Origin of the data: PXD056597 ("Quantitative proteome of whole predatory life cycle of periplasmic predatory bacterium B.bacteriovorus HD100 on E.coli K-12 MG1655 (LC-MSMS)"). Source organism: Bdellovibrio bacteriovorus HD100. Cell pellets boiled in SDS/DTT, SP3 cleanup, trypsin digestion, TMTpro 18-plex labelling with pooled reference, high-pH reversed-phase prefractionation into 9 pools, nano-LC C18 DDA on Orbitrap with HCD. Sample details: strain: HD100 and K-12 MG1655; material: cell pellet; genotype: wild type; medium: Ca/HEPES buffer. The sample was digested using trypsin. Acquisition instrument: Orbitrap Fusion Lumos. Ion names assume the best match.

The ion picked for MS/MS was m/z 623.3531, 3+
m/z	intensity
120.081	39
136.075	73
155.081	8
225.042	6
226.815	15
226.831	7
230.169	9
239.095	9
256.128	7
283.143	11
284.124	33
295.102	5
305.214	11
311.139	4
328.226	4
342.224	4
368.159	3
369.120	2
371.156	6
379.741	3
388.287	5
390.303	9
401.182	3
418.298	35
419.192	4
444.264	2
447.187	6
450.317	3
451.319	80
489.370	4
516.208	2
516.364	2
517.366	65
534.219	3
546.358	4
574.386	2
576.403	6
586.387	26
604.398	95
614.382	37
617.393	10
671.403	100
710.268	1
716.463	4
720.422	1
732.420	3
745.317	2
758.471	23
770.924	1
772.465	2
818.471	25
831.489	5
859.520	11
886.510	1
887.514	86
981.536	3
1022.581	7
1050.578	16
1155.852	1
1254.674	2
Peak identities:
y1: 451.319
y2: 614.382
y3: 671.403
y4: 818.471
y5: 981.536
b1: 418.298
b2: 517.366
b3: 604.398
b5: 758.471
b6: 887.514
b7: 1050.578
b9: 1254.674
b3-H2O: 586.387
a1: 390.303
a2: 489.370
a3: 576.403
a6: 859.520
a7: 1022.581
PG internal: 155.081
YF-CO internal: 283.143
PGE internal: 284.124
YF internal: 311.139
YFG internal: 368.159
SPGE internal: 371.156
PGEY internal: 447.187
Imm-F: 120.081
Imm-Y: 136.075
cleaved tag: 305.214
Candidate sequences:
- (+304.21)-LVSPGEYFGYK(+304.21) (near certain, 99%)
PTMs: a TMTpro tag on the N-terminus and a TMTpro tag on K11; Monoisotopic mass: 1867.0377 Da; Precursor mass error: -0.1 ppm; Intensity explained: 86%; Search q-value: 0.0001; Protein: Transcriptional regulatory protein (Bd0446, Q6MQL9); Location: 83-93; Taxon: Bdellovibrio bacteriovorus; Residues whose order the peaks leave open: P4-G5